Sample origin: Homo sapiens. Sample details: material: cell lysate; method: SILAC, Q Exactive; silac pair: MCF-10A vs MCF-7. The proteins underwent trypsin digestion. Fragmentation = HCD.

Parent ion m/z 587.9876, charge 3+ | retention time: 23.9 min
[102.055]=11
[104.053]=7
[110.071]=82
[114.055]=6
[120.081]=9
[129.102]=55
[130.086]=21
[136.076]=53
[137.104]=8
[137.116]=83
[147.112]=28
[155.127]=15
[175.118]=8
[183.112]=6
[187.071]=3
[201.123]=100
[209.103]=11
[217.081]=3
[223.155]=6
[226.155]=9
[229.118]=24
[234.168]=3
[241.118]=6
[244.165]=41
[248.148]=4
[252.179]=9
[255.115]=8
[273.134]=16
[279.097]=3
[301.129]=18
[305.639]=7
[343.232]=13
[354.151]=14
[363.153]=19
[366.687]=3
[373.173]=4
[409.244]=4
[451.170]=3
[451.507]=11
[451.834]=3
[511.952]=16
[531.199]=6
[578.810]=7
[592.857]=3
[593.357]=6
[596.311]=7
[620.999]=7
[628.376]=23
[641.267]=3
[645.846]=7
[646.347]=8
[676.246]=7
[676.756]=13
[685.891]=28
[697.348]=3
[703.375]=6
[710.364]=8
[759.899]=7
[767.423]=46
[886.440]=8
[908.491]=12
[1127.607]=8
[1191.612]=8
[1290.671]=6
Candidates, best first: {"DLYDAGVKRKGTDVPK": "90%"}
Modified residues: none
Chemical formula: C77H128N22O25
Error: -0.6 ppm
Explained intensity: 48%
Bond coverage: 7 of 15
Neutral mass: 1760.941 Da
Order taken from the database: D1-L2, G6-D13
Ions assigned:
ion	m/z
a2	201.123
y1-H2O	129.102
immonium Y	136.076
y14++	767.423
y2	244.165
y13++	685.891
y1	147.112
b2	229.118
y12++	628.376
y1-NH3	130.086
y14+++	511.952
y3	343.232
y2-H2O	226.155
b13++	710.364
b14++	759.899
internal-GTDV	373.173
y11++	592.857